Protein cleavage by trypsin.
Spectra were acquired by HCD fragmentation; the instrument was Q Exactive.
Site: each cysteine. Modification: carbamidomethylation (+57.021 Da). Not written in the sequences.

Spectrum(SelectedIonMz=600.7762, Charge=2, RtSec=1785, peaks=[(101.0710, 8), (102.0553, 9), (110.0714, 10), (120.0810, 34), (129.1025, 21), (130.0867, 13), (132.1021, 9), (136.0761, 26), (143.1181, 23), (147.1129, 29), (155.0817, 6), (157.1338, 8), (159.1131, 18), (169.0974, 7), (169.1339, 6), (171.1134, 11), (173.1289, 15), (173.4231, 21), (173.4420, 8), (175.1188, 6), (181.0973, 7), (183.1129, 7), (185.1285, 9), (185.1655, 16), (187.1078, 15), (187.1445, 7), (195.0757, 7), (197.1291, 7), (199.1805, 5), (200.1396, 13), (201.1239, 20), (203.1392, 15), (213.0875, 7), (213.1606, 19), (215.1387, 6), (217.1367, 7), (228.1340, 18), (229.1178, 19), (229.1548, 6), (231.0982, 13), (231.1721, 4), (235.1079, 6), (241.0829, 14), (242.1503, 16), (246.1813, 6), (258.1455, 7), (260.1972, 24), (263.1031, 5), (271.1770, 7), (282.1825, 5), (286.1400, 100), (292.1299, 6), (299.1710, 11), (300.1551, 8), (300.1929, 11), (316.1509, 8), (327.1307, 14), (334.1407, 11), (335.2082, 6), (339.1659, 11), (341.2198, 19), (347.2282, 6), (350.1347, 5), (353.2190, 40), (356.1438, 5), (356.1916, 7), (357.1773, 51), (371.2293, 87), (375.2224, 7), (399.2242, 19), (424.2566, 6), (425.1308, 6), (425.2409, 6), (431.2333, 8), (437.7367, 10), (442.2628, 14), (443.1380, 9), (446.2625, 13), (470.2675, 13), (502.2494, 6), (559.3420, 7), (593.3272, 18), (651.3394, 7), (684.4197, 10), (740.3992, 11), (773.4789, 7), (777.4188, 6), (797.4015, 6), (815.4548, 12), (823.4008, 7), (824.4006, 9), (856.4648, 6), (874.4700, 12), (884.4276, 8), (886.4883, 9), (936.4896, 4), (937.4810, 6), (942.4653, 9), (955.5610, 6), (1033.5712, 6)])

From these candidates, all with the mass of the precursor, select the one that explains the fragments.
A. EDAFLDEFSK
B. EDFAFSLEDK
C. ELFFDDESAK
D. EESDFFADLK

D fits best.

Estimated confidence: very high
Matched peaks: 102.0553 a1+; 120.0810 immonium F; 129.1025 y1-H2O+; 130.0867 y1-NH3+; 147.1129 y1+; 231.0982 a2+; 241.0829 b2-H2O+; 260.1972 y2+; 375.2224 y3+; 443.1380 b4-H2O+; 446.2625 y4+; 593.3272 y5+; 740.3992 y6+; 942.4653 y8+